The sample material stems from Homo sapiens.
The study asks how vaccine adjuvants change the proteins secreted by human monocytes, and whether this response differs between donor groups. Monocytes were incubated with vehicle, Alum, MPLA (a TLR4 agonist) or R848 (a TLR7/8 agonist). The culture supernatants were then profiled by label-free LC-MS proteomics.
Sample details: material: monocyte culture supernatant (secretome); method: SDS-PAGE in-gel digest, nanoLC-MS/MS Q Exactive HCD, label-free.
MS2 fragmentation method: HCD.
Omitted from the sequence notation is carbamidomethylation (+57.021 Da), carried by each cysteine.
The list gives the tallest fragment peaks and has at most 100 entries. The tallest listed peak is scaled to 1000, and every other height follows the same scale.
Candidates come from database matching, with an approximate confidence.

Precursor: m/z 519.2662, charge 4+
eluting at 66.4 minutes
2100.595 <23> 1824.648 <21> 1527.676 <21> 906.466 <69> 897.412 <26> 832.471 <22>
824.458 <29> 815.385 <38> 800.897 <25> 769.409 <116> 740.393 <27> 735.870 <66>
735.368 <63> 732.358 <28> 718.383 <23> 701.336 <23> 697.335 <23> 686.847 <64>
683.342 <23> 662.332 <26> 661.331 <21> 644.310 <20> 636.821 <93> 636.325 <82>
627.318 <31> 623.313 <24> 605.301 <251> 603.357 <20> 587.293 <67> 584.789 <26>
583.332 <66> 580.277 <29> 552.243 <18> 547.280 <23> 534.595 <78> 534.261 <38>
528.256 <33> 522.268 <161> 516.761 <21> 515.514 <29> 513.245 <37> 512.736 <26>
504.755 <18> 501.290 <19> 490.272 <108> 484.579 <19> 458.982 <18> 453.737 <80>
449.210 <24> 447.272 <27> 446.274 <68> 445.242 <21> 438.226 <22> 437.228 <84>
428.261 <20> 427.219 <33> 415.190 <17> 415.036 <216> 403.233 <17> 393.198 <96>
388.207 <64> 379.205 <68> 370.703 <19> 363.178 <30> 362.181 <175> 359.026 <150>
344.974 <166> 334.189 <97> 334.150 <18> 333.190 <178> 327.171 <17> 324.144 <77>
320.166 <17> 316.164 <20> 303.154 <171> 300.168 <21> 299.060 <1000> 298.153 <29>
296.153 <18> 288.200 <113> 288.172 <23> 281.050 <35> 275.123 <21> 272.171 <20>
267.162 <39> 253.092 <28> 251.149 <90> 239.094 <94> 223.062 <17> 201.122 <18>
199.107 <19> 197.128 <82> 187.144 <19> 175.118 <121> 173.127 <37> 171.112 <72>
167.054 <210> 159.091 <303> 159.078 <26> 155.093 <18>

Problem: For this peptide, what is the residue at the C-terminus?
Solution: K, that is, lysine.

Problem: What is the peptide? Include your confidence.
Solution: [-17.0265]-QLHKDPTLDHHWHLWK 99%

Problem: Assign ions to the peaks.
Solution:
333.19	y2 +WK
446.27	y3 +L
583.33	y4 +H
769.41	y5 +W
906.47	y6 +H
453.74	y6²⁺
522.27	y7²⁺ +H
636.33	y9²⁺ +LD
686.85	y10²⁺ +T
735.37	y11²⁺ +P
362.18	b3 +[-17.0265]-QLH
490.27	b4 +K
605.30	b5 +D
303.15	b5²⁺
584.79	b10²⁺
316.16	y2-NH3
428.26	y3-H2O
627.32	y9-H2O²⁺
587.29	b5-H2O
393.20	b7-H2O²⁺
644.31	b11-H2O²⁺
197.13	a2
334.19	a3
427.22	int(DPTL)
437.23	int(WHL)
701.34	int(PTLDHH)
159.09	imm W
636.82	y9²⁺ isotope
735.87	y11²⁺ isotope

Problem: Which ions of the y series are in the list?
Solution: y2, y3, y4, y5, y6, y7, y9, y10 and y11.

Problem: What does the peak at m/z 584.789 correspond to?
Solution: It is b10²⁺ at m/z 584.789: the first 10 residues (QLHKDPTLDH), charge 2+.

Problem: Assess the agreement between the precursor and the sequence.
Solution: Error +1.1 ppm vs. calculated m/z 519.2656.